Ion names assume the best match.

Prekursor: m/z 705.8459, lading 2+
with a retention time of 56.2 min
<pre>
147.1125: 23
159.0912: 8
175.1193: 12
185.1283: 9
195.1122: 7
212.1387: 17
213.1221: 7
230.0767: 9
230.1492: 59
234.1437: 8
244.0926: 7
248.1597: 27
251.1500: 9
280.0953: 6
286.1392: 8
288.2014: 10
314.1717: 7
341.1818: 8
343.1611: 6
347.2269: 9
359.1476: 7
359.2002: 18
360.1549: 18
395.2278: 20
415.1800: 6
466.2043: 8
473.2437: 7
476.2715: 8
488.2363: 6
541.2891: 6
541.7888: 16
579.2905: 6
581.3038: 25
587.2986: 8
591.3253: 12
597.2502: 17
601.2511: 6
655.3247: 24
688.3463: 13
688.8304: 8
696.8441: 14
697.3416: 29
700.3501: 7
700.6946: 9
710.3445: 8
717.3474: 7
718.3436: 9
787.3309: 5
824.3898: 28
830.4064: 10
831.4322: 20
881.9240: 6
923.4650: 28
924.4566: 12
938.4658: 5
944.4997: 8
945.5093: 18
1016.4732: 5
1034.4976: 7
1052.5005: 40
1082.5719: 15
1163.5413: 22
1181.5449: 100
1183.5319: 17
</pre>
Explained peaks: 147.1125 [y1+]; 248.1597 [y2+]; 395.2278 [y3+]; 581.3038 [y4+]; 710.3445 [y5+]; 824.3898 [y6+]; 923.4650 [y7+]; 1052.5005 [y8+]; 1181.5449 [y9+]; 655.3247 [y10++]; 230.1492 [b2+]; 488.2363 [b4+]; 587.2986 [b5+]; 1016.4732 [b8+]; 1163.5413 [b9+]; 1034.4976 [y8-H2O+]; 212.1387 [b2-H2O+]; 213.1221 [b2-NH3+]; 341.1818 [b3-H2O+]; 696.8441 [parent-H2O++]; 697.3416 [parent-NH3++]; 244.0926 [internal-NE]; 343.1611 [internal-EVN]; 159.0912 [immonium W]
Rank 1: TKEEVNEWFTK
Match confidence: secure, 99%
Theoretical neutral mass: 1409.6827 Da
Bond coverage: 10 of 10
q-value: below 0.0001
Neutral mass: 1409.677 Da
Residues the ladder does not order: none

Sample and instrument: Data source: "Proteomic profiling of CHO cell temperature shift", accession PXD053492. The sample derives from Cricetulus griseus. Conditions of this sample: strain: CHO-K1 (monoclonal antibody producing); material: cells; medium: SFM-II; treatment: temperature shift to 31 °C. Digestion protease: trypsin. Acquisition: HCD on Orbitrap Eclipse.